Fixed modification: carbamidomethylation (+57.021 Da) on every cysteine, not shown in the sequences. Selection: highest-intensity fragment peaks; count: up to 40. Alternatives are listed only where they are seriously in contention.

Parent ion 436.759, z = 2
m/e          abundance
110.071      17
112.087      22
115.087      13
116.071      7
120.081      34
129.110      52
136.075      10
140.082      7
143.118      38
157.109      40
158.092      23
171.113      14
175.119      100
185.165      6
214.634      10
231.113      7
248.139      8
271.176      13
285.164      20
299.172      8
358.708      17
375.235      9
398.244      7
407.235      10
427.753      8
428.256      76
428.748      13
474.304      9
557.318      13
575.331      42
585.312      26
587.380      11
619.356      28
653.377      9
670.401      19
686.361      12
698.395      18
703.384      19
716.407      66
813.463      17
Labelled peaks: 112.087: imm R-NH3 | 120.081: imm F | 157.109: y1-H2O+ | 158.092: y1-NH3+ | 175.119: y1+ | 271.176: y2-NH3+ | 358.708: y6++ | 427.753: p-H2O++ | 557.318: a5+ | 585.312: b5+ | 619.356: y5+ | 670.401: a6+ | 698.395: b6+ | 716.407: y6+
Matches: {"RPPSFLR": "very high"}
Modifications: none | Explained intensity: 49% | Bond coverage: 4 of 6 | Taxon: Homo sapiens

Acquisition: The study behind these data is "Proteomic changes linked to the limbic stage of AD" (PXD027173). The sample is from Homo sapiens. Digestion enzyme: trypsin. Acquisition details: instrument Q Exactive HF, fragmentation HCD.